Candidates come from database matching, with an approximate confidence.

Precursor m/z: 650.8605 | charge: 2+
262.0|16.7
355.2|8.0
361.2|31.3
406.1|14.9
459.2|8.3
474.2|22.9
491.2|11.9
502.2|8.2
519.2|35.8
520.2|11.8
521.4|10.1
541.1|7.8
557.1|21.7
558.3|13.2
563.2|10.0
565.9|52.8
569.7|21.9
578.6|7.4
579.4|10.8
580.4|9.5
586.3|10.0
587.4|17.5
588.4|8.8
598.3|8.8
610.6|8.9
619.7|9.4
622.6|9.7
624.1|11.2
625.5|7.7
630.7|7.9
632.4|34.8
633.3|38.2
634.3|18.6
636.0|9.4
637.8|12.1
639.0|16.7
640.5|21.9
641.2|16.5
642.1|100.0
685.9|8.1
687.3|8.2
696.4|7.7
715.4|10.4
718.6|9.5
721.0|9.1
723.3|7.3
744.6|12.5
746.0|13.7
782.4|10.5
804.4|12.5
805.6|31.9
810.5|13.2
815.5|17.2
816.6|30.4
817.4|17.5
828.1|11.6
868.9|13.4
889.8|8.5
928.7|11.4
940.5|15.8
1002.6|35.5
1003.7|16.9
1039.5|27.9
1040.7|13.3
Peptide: GLQGETQLLVSR
Certainty: 0.99
Other contenders: none close
Mods: none | Formula: C55H97N17O19 | Mass error: -6.3 ppm | Share of listed intensity explained: 40% | Species: Homo sapiens | Observed mass: 1299.706 Da | Specificity: one end was not made by the enzyme
Matched peaks:
mz,ion
262.0,y2
361.2,y3
474.2,y4
565.9,y10²⁺
586.3,b6
587.4,y5
588.4,y5+i
642.1,prec-H2O²⁺
696.4,b7-H2O
715.4,y6
816.6,y7
817.4,y7+i
940.5,b9
1002.6,y9
1003.7,y9+i
1039.5,b10
1040.7,b10+i

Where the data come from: Taxonomy: Homo sapiens. Digest: trypsin. Instrument: LTQ Orbitrap Velos, CID. MS2 resolution: low (0.5 m/z tolerance).